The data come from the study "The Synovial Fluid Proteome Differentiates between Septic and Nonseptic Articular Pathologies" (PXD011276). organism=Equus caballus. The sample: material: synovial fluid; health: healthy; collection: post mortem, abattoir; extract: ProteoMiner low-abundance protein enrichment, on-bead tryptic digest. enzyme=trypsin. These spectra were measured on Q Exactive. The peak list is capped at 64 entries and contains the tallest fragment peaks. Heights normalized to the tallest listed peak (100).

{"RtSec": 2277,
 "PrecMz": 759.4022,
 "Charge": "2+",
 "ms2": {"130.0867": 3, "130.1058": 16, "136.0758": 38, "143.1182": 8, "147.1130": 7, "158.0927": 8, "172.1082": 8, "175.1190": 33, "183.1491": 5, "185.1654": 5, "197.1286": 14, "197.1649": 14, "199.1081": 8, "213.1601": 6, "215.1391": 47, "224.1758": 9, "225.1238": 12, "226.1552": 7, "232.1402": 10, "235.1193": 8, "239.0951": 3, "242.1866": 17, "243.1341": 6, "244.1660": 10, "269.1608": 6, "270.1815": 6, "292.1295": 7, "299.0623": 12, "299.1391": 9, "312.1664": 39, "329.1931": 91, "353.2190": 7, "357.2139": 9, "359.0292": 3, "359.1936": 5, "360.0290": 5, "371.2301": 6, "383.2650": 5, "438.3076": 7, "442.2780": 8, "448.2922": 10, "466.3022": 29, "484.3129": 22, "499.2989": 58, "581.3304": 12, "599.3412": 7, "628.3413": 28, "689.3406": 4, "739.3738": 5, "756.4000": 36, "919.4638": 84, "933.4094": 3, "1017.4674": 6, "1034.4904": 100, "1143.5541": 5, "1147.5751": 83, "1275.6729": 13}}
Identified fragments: y1 +R = 175.1190, y2 +G = 232.1402, y3 +P = 329.1931, y4 +L = 442.2780, y5 +G = 499.2989, y6 +E = 628.3413, y7 +Q = 756.4000, y8 +Y = 919.4638, y9 +D = 1034.4904, y10 +L = 1147.5751, y11 +K = 1275.6729, b2 +EL = 243.1341, b3 +K = 371.2301, b4 +L = 484.3129, b5 +D = 599.3412, y1-NH3 = 158.0927, y3-NH3 = 312.1664, y7-NH3 = 739.3738, y9-NH3 = 1017.4674, b2-H2O = 225.1238, b3-H2O = 353.2190, b4-H2O = 466.3022, b5-H2O = 581.3304, a2 = 215.1391, internal LK = 242.1866, internal YQ = 292.1295, internal KLD = 357.2139, imm. Y = 136.0758
Proposed peptide: ELKLDYQEGLPGR
Estimated probability: 0.99
Competing matches: -
Modifications: none | Molecular formula: C67H108N18O22 | Calculated mass: 1516.7886 Da | Error: +0.8 ppm | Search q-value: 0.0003 | Source protein: Inter-alpha-trypsin inhibitor heavy chain 4 (ITIH4, A0A3Q2H3F6)